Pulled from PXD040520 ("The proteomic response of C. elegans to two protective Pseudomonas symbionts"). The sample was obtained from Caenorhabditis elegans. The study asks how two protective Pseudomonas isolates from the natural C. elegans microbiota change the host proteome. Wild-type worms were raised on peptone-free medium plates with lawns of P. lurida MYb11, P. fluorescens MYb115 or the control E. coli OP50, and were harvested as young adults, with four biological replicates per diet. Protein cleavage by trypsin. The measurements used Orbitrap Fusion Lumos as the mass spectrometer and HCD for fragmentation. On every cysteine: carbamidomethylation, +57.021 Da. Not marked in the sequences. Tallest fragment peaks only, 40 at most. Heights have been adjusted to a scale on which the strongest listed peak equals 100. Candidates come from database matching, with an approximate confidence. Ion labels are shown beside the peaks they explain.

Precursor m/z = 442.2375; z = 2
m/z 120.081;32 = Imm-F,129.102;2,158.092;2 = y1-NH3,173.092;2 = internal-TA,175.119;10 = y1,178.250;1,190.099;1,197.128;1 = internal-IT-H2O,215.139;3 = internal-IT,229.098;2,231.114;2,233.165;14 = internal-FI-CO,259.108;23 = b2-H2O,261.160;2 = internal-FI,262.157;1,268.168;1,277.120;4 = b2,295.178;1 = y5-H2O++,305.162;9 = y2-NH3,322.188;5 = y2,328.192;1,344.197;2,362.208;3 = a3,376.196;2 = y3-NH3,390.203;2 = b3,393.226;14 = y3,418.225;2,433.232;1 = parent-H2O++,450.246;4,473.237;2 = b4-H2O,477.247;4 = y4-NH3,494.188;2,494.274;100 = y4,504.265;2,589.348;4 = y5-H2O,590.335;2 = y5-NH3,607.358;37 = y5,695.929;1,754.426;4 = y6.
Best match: [Acetyl]-SFITAFR (confident)
Elemental formula: C42H62N10O11
Precursor error: +0.6 ppm
Explained intensity: 92%
Protein match: tRNA (guanine-N(7)-)-methyltransferase non-catalytic subunit (wdr-4, Q23232)
Protein's organism: Caenorhabditis elegans
Precursor neutral mass: 882.460 Da
Order taken from the database: none